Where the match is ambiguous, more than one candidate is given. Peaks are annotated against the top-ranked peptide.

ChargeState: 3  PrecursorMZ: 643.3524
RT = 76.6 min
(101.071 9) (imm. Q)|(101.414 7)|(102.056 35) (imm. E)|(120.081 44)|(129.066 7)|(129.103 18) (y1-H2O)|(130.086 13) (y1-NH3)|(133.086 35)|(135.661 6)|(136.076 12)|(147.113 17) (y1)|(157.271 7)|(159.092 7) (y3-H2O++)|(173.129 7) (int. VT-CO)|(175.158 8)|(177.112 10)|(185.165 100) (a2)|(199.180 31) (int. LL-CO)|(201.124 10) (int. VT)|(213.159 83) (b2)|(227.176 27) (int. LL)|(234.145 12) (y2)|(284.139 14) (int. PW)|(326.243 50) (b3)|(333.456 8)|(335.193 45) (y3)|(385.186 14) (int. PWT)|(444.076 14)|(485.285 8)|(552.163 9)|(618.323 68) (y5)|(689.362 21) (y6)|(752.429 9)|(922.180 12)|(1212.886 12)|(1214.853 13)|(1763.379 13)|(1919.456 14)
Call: VLLLVTDLEQDAPWTSK, 0.90
Modified residues: none
Formula: C88H142N20O28
Precursor error: +2.7 ppm
Matched intensity: 70%
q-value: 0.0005
Source protein: VWA domain-containing protein (FUT82_10550, A0A0B7GYV4)
Location: 133-149
Observed mass: 1927.035 Da
Stretches of unproven order: V1-L2, L4-D11, P13-W14

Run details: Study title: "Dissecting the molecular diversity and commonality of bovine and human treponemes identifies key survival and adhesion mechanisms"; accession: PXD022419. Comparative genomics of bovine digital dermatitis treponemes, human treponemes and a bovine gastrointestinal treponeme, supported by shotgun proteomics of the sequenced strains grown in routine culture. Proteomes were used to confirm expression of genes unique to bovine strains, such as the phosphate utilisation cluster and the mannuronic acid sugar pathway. Sample details: material: cell pellet. Enzymatic digestion was performed using trypsin. Tandem mass spectra were obtained on Q Exactive.